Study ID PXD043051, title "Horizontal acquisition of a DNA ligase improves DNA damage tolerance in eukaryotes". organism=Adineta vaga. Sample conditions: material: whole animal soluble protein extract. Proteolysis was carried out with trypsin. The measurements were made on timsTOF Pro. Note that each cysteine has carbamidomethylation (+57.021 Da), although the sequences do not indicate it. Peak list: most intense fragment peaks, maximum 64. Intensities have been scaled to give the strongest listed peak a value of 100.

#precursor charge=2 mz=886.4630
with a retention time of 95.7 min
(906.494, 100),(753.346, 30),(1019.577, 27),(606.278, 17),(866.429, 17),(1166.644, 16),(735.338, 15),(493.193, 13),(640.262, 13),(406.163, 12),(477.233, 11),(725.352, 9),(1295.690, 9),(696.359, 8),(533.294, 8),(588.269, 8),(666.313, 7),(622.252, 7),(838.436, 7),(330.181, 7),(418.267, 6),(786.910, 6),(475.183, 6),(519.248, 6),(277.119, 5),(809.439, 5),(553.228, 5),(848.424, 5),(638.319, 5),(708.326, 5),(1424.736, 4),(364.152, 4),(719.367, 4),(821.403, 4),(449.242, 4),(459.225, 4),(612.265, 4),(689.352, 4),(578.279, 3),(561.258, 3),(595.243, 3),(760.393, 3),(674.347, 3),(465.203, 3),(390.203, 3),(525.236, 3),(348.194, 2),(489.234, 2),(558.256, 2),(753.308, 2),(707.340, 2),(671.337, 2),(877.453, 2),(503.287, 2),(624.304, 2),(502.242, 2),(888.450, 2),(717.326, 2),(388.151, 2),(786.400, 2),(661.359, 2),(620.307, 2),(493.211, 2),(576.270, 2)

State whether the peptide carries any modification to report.
None to report.

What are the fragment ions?
418.267 [y4], 533.294 [y5 +D], 696.359 [y6 +Y], 809.439 [y7 +L], 906.494 [y8 +P], 1019.577 [y9 +L], 1166.644 [y10 +F], 1295.690 [y11 +E], 1424.736 [y12 +E], 786.400 [y13^2+ +F], 348.194 [b3 +ISF], 477.233 [b4 +E], 606.278 [b5 +E], 753.346 [b6 +F], 866.429 [b7 +L], 821.403 [y14-17^2+], 330.181 [b3-18], 459.225 [b4-18], 588.269 [b5-18], 735.338 [b6-18], 848.424 [b7-18], 449.242 [a4], 578.279 [a5], 725.352 [a6], 838.436 [a7], 877.453 [precursor-18^2+], 277.119 [int FE], 364.152 [int SFE], 388.151 [int FEE-18], 390.203 [int EFL], 406.163 [int FEE], 489.234 [int PLYD], 493.193 [int SFEE], 519.248 [int EEFL], 553.228 [int FEEF], 576.270 [int PLYDS], 689.352 [int PLYDSL]

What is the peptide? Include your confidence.
ISFEEFLPLYDSLAK
Probability correct: 99%

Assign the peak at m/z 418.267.
The m/z 418.267 peak is y4, meaning the last 4 residues (SLAK), charge 1+.

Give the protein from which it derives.
EF-hand domain-containing protein (XAT740_LOCUS7691, A0A813Z7P3, Adineta ricciae), residues 63 to 77 (shared; other genes: 7).

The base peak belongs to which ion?
The ion y8 gives the peak at m/z 906.494; it corresponds to the last 8 residues (PLYDSLAK), charge 1+.